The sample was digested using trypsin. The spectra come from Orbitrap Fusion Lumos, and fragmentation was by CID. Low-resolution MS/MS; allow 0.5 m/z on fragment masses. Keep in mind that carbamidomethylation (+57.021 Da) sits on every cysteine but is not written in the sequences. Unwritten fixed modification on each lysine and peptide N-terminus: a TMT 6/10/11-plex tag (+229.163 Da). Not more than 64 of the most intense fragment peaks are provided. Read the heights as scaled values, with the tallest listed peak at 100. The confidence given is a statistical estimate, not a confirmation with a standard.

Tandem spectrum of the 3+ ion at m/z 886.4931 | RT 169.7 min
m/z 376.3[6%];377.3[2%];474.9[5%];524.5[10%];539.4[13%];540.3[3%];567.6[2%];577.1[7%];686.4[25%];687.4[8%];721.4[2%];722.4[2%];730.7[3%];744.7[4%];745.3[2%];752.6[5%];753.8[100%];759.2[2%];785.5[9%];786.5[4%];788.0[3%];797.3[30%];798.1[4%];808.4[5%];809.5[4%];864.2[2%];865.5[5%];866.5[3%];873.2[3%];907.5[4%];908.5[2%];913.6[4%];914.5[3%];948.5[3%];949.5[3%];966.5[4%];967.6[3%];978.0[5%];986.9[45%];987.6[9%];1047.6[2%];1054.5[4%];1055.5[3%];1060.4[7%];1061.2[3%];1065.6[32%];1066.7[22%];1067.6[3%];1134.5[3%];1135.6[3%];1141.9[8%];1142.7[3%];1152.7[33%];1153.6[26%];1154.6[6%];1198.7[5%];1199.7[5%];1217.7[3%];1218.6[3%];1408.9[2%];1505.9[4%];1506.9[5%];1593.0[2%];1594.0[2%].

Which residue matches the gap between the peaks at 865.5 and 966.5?
The residue matching the gap of 101.0 is threonine (T), residue mass 101.0.

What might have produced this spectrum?
FPDYLTVSPPIGDLQVFYK
Confidence: 99%
Could also be: none

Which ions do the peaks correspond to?
376.3,y1
524.5,b7-H2O^2
539.4,y2
540.3,y2 iso1
686.4,y3
687.4,y3 iso1
721.4,b11-H2O^2
753.8,y11^2
785.5,y4
786.5,y4 iso1
797.3,y12^2
865.5,b5
866.5,b5 iso1
873.2,b14^2
913.6,y5
948.5,b6-H2O
966.5,b6
986.9,b16^2
1047.6,b7-H2O
1065.6,b7
1066.7,b7 iso1
1152.7,b8
1153.6,b8 iso1
1198.7,y8
1199.7,y8 iso1
1408.9,y10
1505.9,y11
1593.0,y12
1594.0,y12 iso1